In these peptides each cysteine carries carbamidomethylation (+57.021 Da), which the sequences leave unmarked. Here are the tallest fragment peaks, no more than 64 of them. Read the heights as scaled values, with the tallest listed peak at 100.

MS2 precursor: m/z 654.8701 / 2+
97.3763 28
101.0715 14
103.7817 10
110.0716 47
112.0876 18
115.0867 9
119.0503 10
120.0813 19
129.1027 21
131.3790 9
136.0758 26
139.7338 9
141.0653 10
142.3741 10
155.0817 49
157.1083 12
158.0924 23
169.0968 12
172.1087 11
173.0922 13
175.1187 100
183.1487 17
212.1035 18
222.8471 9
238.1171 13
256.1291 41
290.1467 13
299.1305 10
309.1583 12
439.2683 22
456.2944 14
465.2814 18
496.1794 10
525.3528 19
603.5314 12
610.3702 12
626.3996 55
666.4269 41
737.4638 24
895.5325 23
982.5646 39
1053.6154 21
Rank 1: PGTASSAAPLPAIR (firm, 99%)
Mods: none | Calculated monoisotopic mass: 1307.7197 Da | Mass error: +4.5 ppm | Matched intensity: 53% | Cleavages seen: 8 of 13 | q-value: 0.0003 | Source protein: WW domain-containing protein (CHLRE_06g278234v5, A0A2K3DP80) | Species: Chlamydomonas reinhardtii
What each peak is: 112.0876 is Imm-R-NH3, 155.0817 is b2, 157.1083 is y1-H2O, 158.0924 is y1-NH3, 169.0968 is AP internal, 173.0922 is TA internal, 175.1187 is y1, 238.1171 is b3-H2O, 256.1291 is b3, 309.1583 is b4-H2O, 439.2683 is y4-NH3, 456.2944 is y4, 666.4269 is y6, 737.4638 is y7, 895.5325 is y9, 982.5646 is y10, 1053.6154 is y11

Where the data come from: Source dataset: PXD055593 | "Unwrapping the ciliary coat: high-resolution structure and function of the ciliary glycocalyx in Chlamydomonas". Derived from Chlamydomonas reinhardtii. Sample conditions: strain: M32; genotype: wild type; material: isolated cilia. Enzyme: trypsin. Mass spectrometer Q Exactive HF, fragmentation HCD.